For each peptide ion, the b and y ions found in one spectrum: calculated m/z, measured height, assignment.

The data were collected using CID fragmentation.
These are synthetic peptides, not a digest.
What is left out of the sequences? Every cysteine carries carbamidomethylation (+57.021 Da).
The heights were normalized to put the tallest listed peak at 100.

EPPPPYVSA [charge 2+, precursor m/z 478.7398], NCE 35
(177.087 40) = y2|(227.103 1) = b2|(276.155 6) = y3|(324.155 1) = b3|(421.208 7) = b4|(439.219 4) = y4|
(518.261 1) = b5|(536.271 5) = y5|(633.324 7) = y6|(681.324 11) = b6|(730.377 20) = y7|(780.393 100) = b7|
(827.430 2) = y8|(867.425 12) = b8

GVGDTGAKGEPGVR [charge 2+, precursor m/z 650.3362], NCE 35
(214.119 1) = b3|(274.187 2) = y2|(329.146 2) = b4|(331.209 1) = y3|(343.677 1) = b8++|(371.714 2) = y7++|
(372.188 1) = b9++|(407.233 1) = y8++|(428.262 100) = y4|(430.193 4) = b5|(435.743 5) = y9++|(485.235 1) = b11++|
(486.267 91) = y10++|(543.781 11) = y11++|(557.304 7) = y5|(558.252 9) = b7|(563.280 5) = b13++|(572.291 46) = y12++|
(614.326 60) = y6|(621.826 4) = y13++|(686.347 8) = b8|(742.421 24) = y7|(743.368 12) = b9|(813.458 10) = y8|
(870.479 24) = y9|(872.411 65) = b10|(969.464 1) = b11|(971.527 9) = y10|(1026.485 1) = b12|(1086.554 1) = y11|
(1125.553 7) = b13|(1143.575 6) = y12

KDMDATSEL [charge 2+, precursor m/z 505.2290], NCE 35
(244.129 2) = b2|(261.145 7) = y2|(281.121 1) = b5++|(331.644 1) = b6++|(348.177 24) = y3|(375.160 7) = b7++|
(375.170 7) = b3|(439.682 24) = b8++|(449.224 24) = y4|(490.197 8) = b4|(520.261 4) = y5|(561.234 30) = b5|
(635.288 6) = y6|(662.281 51) = b6|(749.313 26) = b7|(766.329 1) = y7|(878.356 100) = b8|(881.356 4) = y8

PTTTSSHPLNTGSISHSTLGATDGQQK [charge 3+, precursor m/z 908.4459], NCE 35
(275.171 1) = y2|(300.155 1) = b3|(374.185 1) = y7++|(401.203 7) = b4|(403.230 3) = y3|(405.193 1) = b8++|
(459.238 3) = y9++|(460.251 37) = y4|(488.235 1) = b5|(553.278 1) = y11++|(569.280 3) = b11++|(575.267 13) = b6|
(575.278 13) = y5|(621.807 13) = y12++|(641.307 5) = b13++|(665.323 14) = y13++|(676.326 19) = y6|(712.326 45) = b7|
(741.365 7) = b15++|(747.363 12) = y7|(765.381 5) = y15++|(793.892 4) = y16++|(804.385 60) = y8|(809.895 19) = b16++|
(844.416 40) = y17++|(853.411 20) = b17++|(901.437 3) = y18++|(917.469 15) = y9|(922.463 2) = b9|(957.979 8) = y19++|
(960.477 37) = b19++|(988.987 14) = b20++|(1006.506 100) = y20++|(1018.516 40) = y10|(1024.506 22) = b21++|(1036.506 3) = b10|
(1075.030 37) = b22++|(1075.035 37) = y21++|(1105.548 47) = y11|(1118.551 25) = y22++|(1132.543 64) = b23++|(1137.553 6) = b11|
(1161.054 5) = b24++|(1162.067 22) = y23++|(1194.575 5) = b12|(1212.591 22) = y24++|(1225.083 21) = b25++|(1242.607 14) = y12|
(1263.115 5) = y25++|(1281.607 6) = b13|(1329.639 8) = y13|(1394.691 11) = b14|(1442.723 1) = y14|(1481.723 8) = b15|
(1529.755 1) = y15|(1586.777 3) = y16|(1618.782 1) = b16|(1687.825 1) = y17|(1705.814 1) = b17|(1801.868 1) = y18|
(1914.952 1) = y19|(1919.946 1) = b19|(1976.967 1) = b20

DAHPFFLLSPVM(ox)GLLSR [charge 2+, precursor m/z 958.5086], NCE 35
(324.130 25) = b3|(375.235 3) = y3|(421.183 1) = b4|(471.248 1) = b8++|(488.268 3) = y9++|(488.319 3) = y4|
(545.341 6) = y5|(563.290 1) = b10++|(568.251 10) = b5|(601.352 19) = y11++|(674.886 1) = y12++|(686.342 2) = b12++|
(692.376 5) = y6|(714.853 2) = b13++|(715.320 28) = b6|(748.421 1) = y13++|(771.395 1) = b14++|(791.444 2) = y7|
(796.947 25) = y14++|(828.404 42) = b7|(865.477 25) = y15++|(871.453 2) = b16++|(888.497 58) = y8|(900.995 39) = y16++|
(941.488 74) = b8|(975.529 94) = y9|(1028.520 26) = b9|(1088.613 55) = y10|(1125.573 1) = b10|(1201.697 36) = y11|
(1224.641 4) = b11|(1348.766 21) = y12|(1371.677 4) = b12|(1428.698 1) = b13|(1495.834 12) = y13|(1541.782 3) = b14|
(1592.887 100) = y14|(1654.866 3) = b15|(1741.898 2) = b16

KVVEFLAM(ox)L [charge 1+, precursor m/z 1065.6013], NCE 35
(327.239 3) = b3|(350.174 2) = y3|(456.282 6) = b4|(463.258 2) = y4|(603.350 15) = b5|(610.327 10) = y5|
(716.434 62) = b6|(739.370 7) = y6|(787.471 100) = b7|(838.438 5) = y7|(934.507 84) = b8|(937.506 4) = y8

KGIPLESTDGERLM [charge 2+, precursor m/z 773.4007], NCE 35
(263.142 1) = y2|(299.208 13) = b3|(363.213 1) = b7++|(396.261 2) = b4|(411.195 1) = y7++|(419.243 6) = y3|
(471.251 1) = b9++|(509.345 4) = b5|(519.232 1) = y9++|(548.286 1) = y4|(564.283 1) = b11++|(605.308 51) = y5|
(624.300 19) = y11++|(638.387 11) = b6|(642.333 16) = b12++|(680.842 9) = y12++|(698.875 18) = b13++|(709.353 7) = y13++|
(720.334 7) = y6|(725.419 3) = b7|(821.382 7) = y7|(826.467 2) = b8|(908.414 28) = y8|(941.494 34) = b9|
(998.515 1) = b10|(1037.457 16) = y9|(1127.558 4) = b11|(1150.541 6) = y10|(1247.594 100) = y11|(1283.659 2) = b12|
(1360.678 3) = y12|(1396.743 1) = b13|(1417.699 13) = y13

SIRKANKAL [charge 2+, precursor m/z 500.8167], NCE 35
(201.123 1) = b2|(203.139 1) = y2|(243.163 3) = b4++|(331.234 6) = y3|(335.703 4) = b6++|(357.224 4) = b3|
(399.751 75) = b7++|(435.269 100) = b8++|(457.301 1) = y8++|(485.319 4) = b4|(516.314 1) = y5|(556.357 4) = b5|
(644.409 4) = y6|(670.399 15) = b6|(798.494 4) = b7|(800.510 1) = y7|(869.532 1) = b8

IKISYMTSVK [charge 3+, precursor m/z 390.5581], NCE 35
(123.594 1) = y2++|(147.113 5) = y1|(167.110 1) = y3++|(178.139 1) = b3++|(217.634 13) = y4++|(221.655 1) = b4++|
(242.186 9) = b2|(246.181 4) = y2|(283.154 13) = y5++|(303.186 19) = b5++|(333.213 23) = y3|(364.686 7) = y6++|
(368.707 29) = b6++|(408.202 2) = y7++|(419.231 5) = b7++|(434.261 100) = y4|(442.302 7) = b4|(462.747 2) = b8++|
(464.744 14) = y8++|(528.792 45) = y9++|(565.301 27) = y5|(605.366 17) = b5|(728.365 3) = y6|(736.406 6) = b6|
(815.397 3) = y7|(837.454 1) = b7|(924.486 1) = b8|(928.481 1) = y8

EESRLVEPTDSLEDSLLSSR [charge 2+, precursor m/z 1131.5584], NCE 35
(349.183 1) = y3|(462.267 1) = y4|(502.226 3) = b4|(575.351 1) = y5|(615.310 2) = b5|(622.294 1) = b11++|
(661.825 1) = y12++|(662.383 67) = y6|(678.836 1) = b12++|(710.352 1) = y13++|(714.378 5) = b6|(743.357 1) = b13++|
(777.410 12) = y7|(824.407 1) = y15++|(843.421 26) = b7|(844.386 13) = b15++|(900.929 1) = b16++|(906.453 2) = y8|
(940.473 1) = b8|(957.471 1) = b17++|(959.000 1) = y17++|(1019.537 2) = y9|(1041.521 2) = b9|(1044.503 1) = b19++|
(1067.037 8) = y19++|(1106.569 100) = y10|(1156.548 66) = b10|(1221.596 3) = y11|(1243.580 1) = b11|(1322.643 1) = y12|
(1356.664 1) = b12|(1419.696 35) = y13|(1485.707 6) = b13|(1548.739 6) = y14|(1600.734 34) = b14|(1647.807 3) = y15|
(1687.766 1) = b15|(1760.891 3) = y16|(1800.850 1) = b16|(1913.934 1) = b17|(1916.992 1) = y17

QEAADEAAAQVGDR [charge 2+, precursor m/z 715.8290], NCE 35
(258.108 10) = b2|(290.146 7) = y2|(329.146 9) = b3|(347.167 42) = y3|(394.206 1) = y8++|(400.183 6) = b4|
(446.236 58) = y4|(515.210 8) = b5|(516.241 4) = y10++|(551.760 3) = y11++|(574.294 58) = y5|(587.278 6) = y12++|
(644.252 11) = b6|(645.331 100) = y6|(651.800 5) = y13++|(715.289 1) = b7|(716.369 1) = y7|(786.326 16) = b8|
(787.406 73) = y8|(857.364 15) = b9|(916.448 42) = y9|(985.422 15) = b10|(1031.475 43) = y10|(1084.491 16) = b11|
(1102.512 21) = y11|(1141.512 4) = b12|(1173.549 28) = y12|(1256.539 5) = b13|(1302.592 1) = y13

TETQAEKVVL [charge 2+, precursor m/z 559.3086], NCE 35
(231.098 13) = b2|(231.170 13) = y2|(330.239 1) = y3|(332.145 1) = b3|(444.227 34) = b8++|(444.263 34) = y8++|
(458.334 3) = y4|(460.204 2) = b4|(493.761 100) = b9++|(531.241 5) = b5|(587.376 3) = y5|(658.413 5) = y6|
(660.284 9) = b6|(786.472 2) = y7|(788.378 4) = b7|(887.447 46) = b8|(887.520 46) = y8|(986.515 18) = b9|
(1016.562 1) = y9